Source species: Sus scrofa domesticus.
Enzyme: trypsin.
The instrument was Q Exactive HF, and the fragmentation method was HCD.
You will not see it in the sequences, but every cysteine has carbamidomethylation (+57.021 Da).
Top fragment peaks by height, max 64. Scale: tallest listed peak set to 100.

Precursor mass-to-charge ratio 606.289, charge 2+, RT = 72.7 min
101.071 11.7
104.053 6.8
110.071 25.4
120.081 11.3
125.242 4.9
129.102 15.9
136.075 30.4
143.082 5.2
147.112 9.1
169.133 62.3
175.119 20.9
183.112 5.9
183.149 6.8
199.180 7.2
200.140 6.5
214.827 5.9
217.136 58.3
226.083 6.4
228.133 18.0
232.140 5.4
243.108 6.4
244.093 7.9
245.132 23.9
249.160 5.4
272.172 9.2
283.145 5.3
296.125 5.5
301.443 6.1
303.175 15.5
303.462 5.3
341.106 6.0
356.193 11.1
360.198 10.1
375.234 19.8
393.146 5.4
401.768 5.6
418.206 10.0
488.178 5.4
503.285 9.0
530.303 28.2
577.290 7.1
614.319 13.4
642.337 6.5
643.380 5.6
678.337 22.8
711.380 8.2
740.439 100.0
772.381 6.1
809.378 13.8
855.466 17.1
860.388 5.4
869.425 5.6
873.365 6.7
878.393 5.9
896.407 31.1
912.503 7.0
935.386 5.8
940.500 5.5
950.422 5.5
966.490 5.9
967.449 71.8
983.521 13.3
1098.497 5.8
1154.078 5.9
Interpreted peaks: y1 +R (175.119) | y3 +SL (375.234) | y5 +SD (577.290) | y6 +T (678.337) | y7 +M (809.378) | y8 +S (896.407) | y9 +A (967.449) | y10 +M (1098.497) | b2 +LM (245.132) | y8-H2O (878.393) | y9-NH3 (950.422) | a2 (217.136) | immonium M (104.053)
Candidate sequences:
* LMASMTSDSLR, firm
Share of listed intensity explained: 32%; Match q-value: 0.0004; Source protein: Coagulation factor XIII A chain (F13A1, A0A8D0SF31); Measured neutral mass: 1210.563 Da